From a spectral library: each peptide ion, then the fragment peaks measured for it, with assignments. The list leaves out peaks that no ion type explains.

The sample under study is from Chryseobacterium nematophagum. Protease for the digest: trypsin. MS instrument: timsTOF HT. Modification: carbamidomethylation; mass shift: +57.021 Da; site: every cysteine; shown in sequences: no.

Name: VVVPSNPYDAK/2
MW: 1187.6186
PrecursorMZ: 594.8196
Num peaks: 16
299.133 2 PSN internal
333.175 4 y3
376.154 4 PYD internal
437.704 1 y8-NH3 2+
447.191 2 PYDA internal
490.198 1 NPYD internal
575.289 1 y5-H2O
674.279 18 PSNPYD internal
690.310 1 y6-NH3
707.338 8 y6
776.359 2 y7-H2O
794.375 15 y7
873.411 8 y8-H2O
891.422 100 y8
972.474 2 y9-H2O
990.488 19 y9
P(correct): 0.99

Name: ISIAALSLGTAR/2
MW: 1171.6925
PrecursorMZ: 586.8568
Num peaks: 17
256.166 3 IAA internal
272.160 5 SIA internal
296.195 5 b3-H2O
314.207 3 b3
343.200 6 SIAA internal
404.228 15 y4
438.273 7 b5-H2O
517.309 14 y5
569.364 4 b6
604.342 41 y6
638.383 3 b7-H2O
717.426 54 y7
788.462 86 y8
841.485 3 y9-H2O
859.501 100 y9
972.586 16 y10
1059.622 28 y11
P(correct): 0.99

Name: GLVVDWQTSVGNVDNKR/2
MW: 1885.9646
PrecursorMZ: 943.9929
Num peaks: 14
417.258 2 y3
484.278 2 b5
532.286 3 y4
702.351 3 y12 2+
702.856 3 y12 2+ iso1
800.397 1 y14-H2O 2+
802.416 5 y7
901.492 1 y8
988.517 1 y9
1089.571 3 y10
1217.625 2 y11
1518.735 2 y13
1617.827 2 y14
1886.975 100 parent
P(correct): 0.99